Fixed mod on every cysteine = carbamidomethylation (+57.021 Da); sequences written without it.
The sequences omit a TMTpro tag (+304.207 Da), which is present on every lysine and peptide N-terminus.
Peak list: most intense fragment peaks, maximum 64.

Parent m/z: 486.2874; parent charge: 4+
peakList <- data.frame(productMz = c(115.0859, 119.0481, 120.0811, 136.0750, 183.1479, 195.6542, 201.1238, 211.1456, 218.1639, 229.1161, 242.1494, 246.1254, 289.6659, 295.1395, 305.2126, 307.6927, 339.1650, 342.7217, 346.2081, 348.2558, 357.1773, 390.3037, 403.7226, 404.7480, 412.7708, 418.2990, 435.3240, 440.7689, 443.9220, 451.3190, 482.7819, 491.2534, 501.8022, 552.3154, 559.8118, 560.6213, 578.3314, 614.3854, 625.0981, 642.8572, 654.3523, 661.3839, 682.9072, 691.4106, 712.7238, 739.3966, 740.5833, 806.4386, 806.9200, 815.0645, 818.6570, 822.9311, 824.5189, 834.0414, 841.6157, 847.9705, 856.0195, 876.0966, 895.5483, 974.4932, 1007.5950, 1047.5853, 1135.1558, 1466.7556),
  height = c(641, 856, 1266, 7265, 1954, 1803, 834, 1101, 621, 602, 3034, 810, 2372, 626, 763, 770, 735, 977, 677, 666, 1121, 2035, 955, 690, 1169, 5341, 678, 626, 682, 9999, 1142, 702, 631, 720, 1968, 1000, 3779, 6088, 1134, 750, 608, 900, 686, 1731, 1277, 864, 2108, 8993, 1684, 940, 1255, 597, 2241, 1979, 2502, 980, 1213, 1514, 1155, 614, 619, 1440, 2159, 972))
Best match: ICLDLQAPLYK
Probability: 0.99
Close rivals: n/a
Error: -2.5 ppm
Cleavages seen: 8 of 10
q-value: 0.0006
Taxon: Homo sapiens
Residues the ladder does not order: L5-Q6, P8-L9
Peak annotations: y(1) = 451.3190, b(4) = 806.4386, immonium Y = 136.0750, y(2) = 614.3854, b(1) = 418.2990, b(2) = 578.3314, int LQ = 242.1494, y(4) = 824.5189, a(1) = 390.3037, int PL-CO = 183.1479, b(3) = 691.4106, b(6) = 1047.5853, y(4)++ = 412.7708, y(5) = 895.5483, int DLQ = 357.1773, int PL = 211.1456, int LD-CO = 201.1238, y(2)++ = 307.6927, whole tag = 305.2126, y(9)++ = 682.9072, int LD = 229.1161

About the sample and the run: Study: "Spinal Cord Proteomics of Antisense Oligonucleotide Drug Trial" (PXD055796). Origin (species): Homo sapiens. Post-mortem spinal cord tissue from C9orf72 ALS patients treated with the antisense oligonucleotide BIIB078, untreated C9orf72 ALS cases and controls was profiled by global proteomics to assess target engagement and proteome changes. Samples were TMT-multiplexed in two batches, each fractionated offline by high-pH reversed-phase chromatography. Protease used: trypsin. The instrument was Orbitrap Astral, and the fragmentation method was HCD.